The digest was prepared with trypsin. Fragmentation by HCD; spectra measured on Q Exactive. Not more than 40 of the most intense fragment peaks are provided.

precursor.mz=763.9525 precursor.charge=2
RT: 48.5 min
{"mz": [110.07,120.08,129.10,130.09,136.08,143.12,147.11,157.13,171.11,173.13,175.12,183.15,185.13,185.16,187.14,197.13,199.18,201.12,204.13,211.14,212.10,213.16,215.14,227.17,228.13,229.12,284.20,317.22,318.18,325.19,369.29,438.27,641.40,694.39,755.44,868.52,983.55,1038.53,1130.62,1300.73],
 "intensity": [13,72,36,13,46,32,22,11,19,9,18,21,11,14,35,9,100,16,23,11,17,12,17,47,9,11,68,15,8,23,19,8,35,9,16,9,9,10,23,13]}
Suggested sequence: LIGIFDINPNLIGK (0.99)
Mods: none
Theoretical neutral mass: 1525.8868 Da
Bonds covered: 10 of 13
Protein match: Redox-sensing transcriptional repressor Rex (rex, A3DGE0)
Residues: 112-125
Organism: Acetivibrio thermocellus
Fragment matches:
| m/z | ion |
|---|---|
| 120.08 | imm(F) |
| 129.10 | y1-18 |
| 130.09 | y1-17 |
| 143.12 | int. IG-28 |
| 147.11 | y1 |
| 171.11 | int. IG |
| 199.18 | a2 |
| 201.12 | int. DI-28 |
| 204.13 | y2 |
| 212.10 | int. NP |
| 227.17 | b2 |
| 228.13 | int. IN |
| 229.12 | int. DI |
| 284.20 | b3 |
| 317.22 | y3 |
| 318.18 | int. GIF |
| 325.19 | int. INP |
| 438.27 | int. PNLI |
| 641.40 | y6 |
| 755.44 | y7 |
| 868.52 | y8 |
| 983.55 | b9 |
| 1130.62 | y10 |
| 1300.73 | y12 |